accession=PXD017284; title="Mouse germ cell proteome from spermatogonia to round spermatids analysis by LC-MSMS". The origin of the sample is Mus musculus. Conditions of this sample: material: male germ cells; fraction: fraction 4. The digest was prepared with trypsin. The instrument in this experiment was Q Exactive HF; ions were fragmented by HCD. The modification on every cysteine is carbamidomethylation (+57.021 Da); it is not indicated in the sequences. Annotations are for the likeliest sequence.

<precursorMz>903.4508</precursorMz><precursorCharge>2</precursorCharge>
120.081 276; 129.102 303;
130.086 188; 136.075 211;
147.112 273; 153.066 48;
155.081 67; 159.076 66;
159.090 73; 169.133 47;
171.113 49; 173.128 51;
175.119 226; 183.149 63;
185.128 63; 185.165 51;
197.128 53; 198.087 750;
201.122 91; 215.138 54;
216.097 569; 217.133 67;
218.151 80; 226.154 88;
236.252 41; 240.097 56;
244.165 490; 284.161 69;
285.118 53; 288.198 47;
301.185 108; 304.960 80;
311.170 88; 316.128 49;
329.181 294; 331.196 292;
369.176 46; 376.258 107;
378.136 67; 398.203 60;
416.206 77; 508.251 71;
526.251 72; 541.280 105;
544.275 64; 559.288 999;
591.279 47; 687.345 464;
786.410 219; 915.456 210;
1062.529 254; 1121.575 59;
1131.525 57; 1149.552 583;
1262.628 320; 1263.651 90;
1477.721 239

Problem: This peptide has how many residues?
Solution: 18 residues in total.

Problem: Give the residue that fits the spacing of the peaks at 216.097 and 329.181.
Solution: The observed gap, 113.084, agrees with the residue mass of leucine or isoleucine (L/I), 113.084.

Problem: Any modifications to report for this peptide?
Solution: No.

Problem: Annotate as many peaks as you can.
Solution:
120.081  imm. F
129.102  y1-H2O
130.086  y1-NH3
147.112  y1
159.076  internal SA
173.128  internal LS-CO
185.128  internal AL
198.087  b3-H2O
201.122  internal LS
216.097  b3
226.154  y2-H2O
244.165  y2
301.185  a4
311.170  b4-H2O
316.128  internal PMS
329.181  b4
331.196  y3
398.203  b5-H2O
416.206  b5
526.251  b6-H2O
541.280  y5-H2O
544.275  b6
559.288  y5
687.345  y7
786.410  y8
915.456  y9
1062.529  y10
1131.525  y11-H2O
1149.552  y11
1262.628  y12
1477.721  y14

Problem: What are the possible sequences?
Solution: GSALSQLSFEVGAPMSPK (confidence 99%)